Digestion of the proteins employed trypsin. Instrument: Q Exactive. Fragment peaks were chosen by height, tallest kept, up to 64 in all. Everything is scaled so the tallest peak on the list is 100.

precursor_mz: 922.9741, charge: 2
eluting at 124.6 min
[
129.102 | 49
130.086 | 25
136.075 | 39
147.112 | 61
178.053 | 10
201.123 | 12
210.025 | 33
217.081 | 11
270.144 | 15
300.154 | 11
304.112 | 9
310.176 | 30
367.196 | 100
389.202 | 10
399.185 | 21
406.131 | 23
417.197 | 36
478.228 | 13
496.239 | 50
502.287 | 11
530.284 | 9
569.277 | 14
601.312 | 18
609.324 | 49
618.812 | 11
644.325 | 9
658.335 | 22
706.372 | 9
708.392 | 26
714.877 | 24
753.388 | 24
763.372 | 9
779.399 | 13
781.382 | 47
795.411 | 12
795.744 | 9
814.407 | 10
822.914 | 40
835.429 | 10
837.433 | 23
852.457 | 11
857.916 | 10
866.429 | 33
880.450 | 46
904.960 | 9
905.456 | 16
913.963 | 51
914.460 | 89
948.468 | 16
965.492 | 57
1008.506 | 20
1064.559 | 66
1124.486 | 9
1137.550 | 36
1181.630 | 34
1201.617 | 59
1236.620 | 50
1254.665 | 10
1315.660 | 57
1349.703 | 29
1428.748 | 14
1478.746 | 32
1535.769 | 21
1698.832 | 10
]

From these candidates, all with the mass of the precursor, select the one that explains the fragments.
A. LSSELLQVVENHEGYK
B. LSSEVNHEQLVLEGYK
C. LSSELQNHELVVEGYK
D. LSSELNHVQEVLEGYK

Result: D, LSSELNHVQEVLEGYK. Matching b and y ions: 18 for A, 21 for B, 18 for C and 33 for D.

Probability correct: 0.99
What each peak is:
y1+: 147.112
y2+: 310.176
y3+: 367.196
y4+: 496.239
y5+: 609.324
y6+: 708.392
y7+: 837.433
y8+: 965.492
y9+: 1064.559
y10+: 1201.617
y10++: 601.312
y11+: 1315.660
y11++: 658.335
y12+: 1428.748
y12++: 714.877
y13++: 779.399
y14++: 822.914
y15++: 866.429
b2+: 201.123
b4+: 417.197
b5+: 530.284
b6+: 644.325
b7+: 781.382
b8+: 880.450
b9+: 1008.506
b10+: 1137.550
b10++: 569.277
b11+: 1236.620
b11++: 618.812
b12+: 1349.703
b13+: 1478.746
b14+: 1535.769
b15+: 1698.832
y1-H2O+: 129.102
y1-NH3+: 130.086
y4-H2O+: 478.228
y8-NH3+: 948.468
y14-NH3++: 814.407
y15-NH3++: 857.916
b3-H2O+: 270.144
b4-H2O+: 399.185
b7-H2O+: 763.372
a4+: 389.202
a5+: 502.287
a7+: 753.388
a8+: 852.457
prec-H2O++: 913.963
prec-NH3++: 914.460
int SE: 217.081
int LEG: 300.154
int SSE: 304.112
imm Y: 136.075